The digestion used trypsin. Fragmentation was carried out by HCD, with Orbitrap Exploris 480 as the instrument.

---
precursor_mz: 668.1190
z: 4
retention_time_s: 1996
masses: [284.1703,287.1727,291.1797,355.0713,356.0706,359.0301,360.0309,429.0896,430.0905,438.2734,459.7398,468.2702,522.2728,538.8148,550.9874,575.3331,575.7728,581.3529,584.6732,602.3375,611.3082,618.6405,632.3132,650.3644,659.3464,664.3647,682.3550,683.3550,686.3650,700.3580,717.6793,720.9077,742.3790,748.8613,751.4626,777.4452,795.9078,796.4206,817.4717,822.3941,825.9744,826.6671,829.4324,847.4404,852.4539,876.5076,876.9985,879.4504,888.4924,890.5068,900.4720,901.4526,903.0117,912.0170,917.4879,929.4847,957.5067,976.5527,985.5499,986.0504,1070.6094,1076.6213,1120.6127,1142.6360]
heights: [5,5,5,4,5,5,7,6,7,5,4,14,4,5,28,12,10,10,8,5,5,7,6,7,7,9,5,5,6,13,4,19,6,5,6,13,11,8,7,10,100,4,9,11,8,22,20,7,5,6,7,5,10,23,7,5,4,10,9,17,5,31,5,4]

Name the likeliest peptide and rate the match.
SLGQSGGLFATPIINHPEVGILGVHR, near certain

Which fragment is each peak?
468.2702 (y(4)+), 581.3529 (y(5)+), 291.1797 (y(5)++), 751.4626 (y(7)+), 1076.6213 (y(10)+), 538.8148 (y(10)++), 664.3647 (y(12)++), 720.9077 (y(13)++), 777.4452 (y(14)++), 825.9744 (y(15)++), 550.9874 (y(15)+++), 876.5076 (y(16)++), 584.6732 (y(16)+++), 912.0170 (y(17)++), 985.5499 (y(18)++), 1070.6094 (y(20)++), 1142.6360 (y(22)++), 700.3580 (b(8)+), 847.4404 (b(9)+), 817.4717 (y(15)-NH3++), 903.0117 (y(17)-H2O++), 976.5527 (y(18)-H2O++), 682.3550 (b(8)-H2O+), 829.4324 (b(9)-H2O+), 900.4720 (b(10)-H2O+), 901.4526 (b(10)-NH3+), 438.2734 (internal-PIIN), 575.3331 (internal-PIINH), 986.0504 (y(18)++ isotope)

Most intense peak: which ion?
Ion: y(15)++. m/z: 825.9744. Corresponds to the last 15 residues (PIINHPEVGILGVHR), charge 2+.

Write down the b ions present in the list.
b8 and b9.